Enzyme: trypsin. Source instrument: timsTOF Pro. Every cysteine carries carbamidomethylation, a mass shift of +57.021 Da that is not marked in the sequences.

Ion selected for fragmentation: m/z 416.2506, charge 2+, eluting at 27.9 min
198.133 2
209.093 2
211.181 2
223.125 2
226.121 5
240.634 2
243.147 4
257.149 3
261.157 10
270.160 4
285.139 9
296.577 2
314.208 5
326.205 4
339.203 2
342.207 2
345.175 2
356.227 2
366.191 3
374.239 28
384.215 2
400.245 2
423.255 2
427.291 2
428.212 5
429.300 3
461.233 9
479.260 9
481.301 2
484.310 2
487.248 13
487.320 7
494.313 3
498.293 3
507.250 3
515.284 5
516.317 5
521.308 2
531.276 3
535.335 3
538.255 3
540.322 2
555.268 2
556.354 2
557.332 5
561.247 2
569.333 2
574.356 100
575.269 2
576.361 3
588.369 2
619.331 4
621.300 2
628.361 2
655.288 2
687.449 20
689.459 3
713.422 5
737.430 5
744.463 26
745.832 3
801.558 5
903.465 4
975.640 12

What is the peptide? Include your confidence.
SGISILNK (prob. 0.99)

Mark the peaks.
ion	m/z
y2	261.157
y3	374.239
y4	487.320
y5	574.356
y6	687.449
y7	744.463
b4	345.175
y2-H2O	243.147
y3-H2O	356.227
y5-H2O	556.354
y5-NH3	557.332
int. ISI	314.208
int. ISIL	427.291

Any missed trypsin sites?
The peptide contains none.

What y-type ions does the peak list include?
y2, y3, y4, y5, y6 and y7.

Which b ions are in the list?
b4.

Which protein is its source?
MscS Mechanosensitive ion channel (Fjoh_2049, A5FI89), residues 215 to 222.